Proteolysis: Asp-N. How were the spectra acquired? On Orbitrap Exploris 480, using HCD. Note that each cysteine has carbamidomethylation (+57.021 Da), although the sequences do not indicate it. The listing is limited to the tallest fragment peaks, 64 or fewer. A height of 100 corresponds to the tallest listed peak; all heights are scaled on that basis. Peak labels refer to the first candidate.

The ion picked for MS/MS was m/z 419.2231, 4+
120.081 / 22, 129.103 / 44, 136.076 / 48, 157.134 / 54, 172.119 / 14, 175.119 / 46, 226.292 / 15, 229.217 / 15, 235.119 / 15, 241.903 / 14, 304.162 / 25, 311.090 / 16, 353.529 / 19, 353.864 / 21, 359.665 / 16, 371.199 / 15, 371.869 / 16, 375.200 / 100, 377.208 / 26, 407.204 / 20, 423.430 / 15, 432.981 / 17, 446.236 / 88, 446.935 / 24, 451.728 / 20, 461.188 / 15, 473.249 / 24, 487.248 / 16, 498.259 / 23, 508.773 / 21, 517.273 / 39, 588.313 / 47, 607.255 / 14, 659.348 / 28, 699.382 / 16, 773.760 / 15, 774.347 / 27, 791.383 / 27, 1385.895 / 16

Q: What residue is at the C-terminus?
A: Arginine, symbol R.

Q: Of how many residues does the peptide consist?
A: It contains 16 residues.

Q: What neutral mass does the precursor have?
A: Take the m/z, subtract 1.00728, multiply what remains by 4, and you get 1672.863 Da.

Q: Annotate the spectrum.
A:
- y1, 175.119
- y2, 304.162
- y3, 375.200
- y4, 446.236
- y5, 517.273
- y6, 588.313
- y7, 659.348
- b7, 774.347
- b8^2, 451.728
- a2, 157.134
- int(HDHA), 461.188

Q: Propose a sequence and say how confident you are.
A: ALHDHAEKLAAAAAER [very strong, 99%]

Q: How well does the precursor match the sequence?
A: Computed m/z 419.2234, giving -0.7 ppm error.

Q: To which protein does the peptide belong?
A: Rho-associated protein kinase let-502 (LOC113493196, A0A7E5VF05), residues 806 to 821.